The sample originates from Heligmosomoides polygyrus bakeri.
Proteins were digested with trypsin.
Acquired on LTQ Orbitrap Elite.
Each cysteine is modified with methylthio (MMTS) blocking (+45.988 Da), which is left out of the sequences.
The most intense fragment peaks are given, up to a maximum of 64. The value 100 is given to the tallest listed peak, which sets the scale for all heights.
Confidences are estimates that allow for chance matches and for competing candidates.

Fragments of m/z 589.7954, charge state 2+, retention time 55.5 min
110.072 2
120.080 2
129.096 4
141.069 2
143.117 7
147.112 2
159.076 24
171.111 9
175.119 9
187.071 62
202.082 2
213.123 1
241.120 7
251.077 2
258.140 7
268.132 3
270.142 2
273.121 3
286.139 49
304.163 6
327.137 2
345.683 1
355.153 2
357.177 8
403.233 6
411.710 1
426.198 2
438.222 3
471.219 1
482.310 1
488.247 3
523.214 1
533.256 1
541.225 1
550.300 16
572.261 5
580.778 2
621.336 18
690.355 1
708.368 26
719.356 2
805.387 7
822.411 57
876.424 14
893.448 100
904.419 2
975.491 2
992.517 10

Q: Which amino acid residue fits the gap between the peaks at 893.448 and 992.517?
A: The spacing comes out at 99.069. That corresponds to valine (V), residue mass 99.068.

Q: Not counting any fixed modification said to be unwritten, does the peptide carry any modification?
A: No, none.

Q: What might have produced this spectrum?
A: DAVANSAFVER
Conf.: 99%

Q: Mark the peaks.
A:
120.08: Imm-F
143.12: int(AV-CO)
159.08: a2+
171.11: int(AV)
175.12: y1+
187.07: b2+
202.08: int(NS)
268.13: b3-H2O+
273.12: int(ANS)
286.14: b3+
304.16: y2+
345.68: y6-H2O++
357.18: b4+
403.23: y3+
411.71: y7++
438.22: y8-H2O++
471.22: b5+
488.25: y9-NH3++
541.23: b6-NH3+
550.30: y4+
621.34: y5+
690.36: y6-H2O+
708.37: y6+
805.39: y7-NH3+
822.41: y7+
876.42: y8-NH3+
893.45: y8+
975.49: y9-NH3+
992.52: y9+